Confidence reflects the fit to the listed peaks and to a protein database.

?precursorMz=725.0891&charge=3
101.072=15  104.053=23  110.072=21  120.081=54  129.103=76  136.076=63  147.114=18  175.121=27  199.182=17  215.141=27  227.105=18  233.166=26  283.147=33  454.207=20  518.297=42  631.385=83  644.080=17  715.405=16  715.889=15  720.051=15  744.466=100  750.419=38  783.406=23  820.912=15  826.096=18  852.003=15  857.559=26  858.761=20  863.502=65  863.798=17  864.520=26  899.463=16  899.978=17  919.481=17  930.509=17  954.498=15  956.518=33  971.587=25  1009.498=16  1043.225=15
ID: LTDVIHALPNQNLLITLER - near certain
PTMs: none
Calculated mass: 2172.2267 Da
Precursor error: +8.7 ppm
Protein match: Zinc metalloprotease (DEACI_1769, A0A8S0XCK0)
Residues whose order the peaks leave open: L1-T2, D3-A7, P9-Q11, T16-E18
Marked peaks: y6 at 744.466, y5 at 631.385, b8 at 863.502, y4 at 518.297, b7 at 750.419, y1 at 175.121, b2 at 215.141, y7 at 857.559, y8 at 971.587, imm. H at 110.072, int. PNQN at 454.207, b13(2+) at 715.405, imm. Q at 101.072

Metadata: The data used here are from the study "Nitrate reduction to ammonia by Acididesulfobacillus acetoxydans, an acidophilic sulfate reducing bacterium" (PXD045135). The sample analysed here came from Acididesulfobacillus acetoxydans. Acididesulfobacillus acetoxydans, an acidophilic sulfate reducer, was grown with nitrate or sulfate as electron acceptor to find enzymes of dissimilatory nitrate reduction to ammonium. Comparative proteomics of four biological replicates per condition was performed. Sample conditions: strain: DSM 29876; material: cells; medium: anoxic basal medium with glycerol and yeast extract; time: mid-exponential phase; treatment: nitrate as electron acceptor (20 mM nitrate). For digestion, trypsin was used. For these measurements the instrument was Orbitrap Exploris 480 and fragmentation was done by HCD.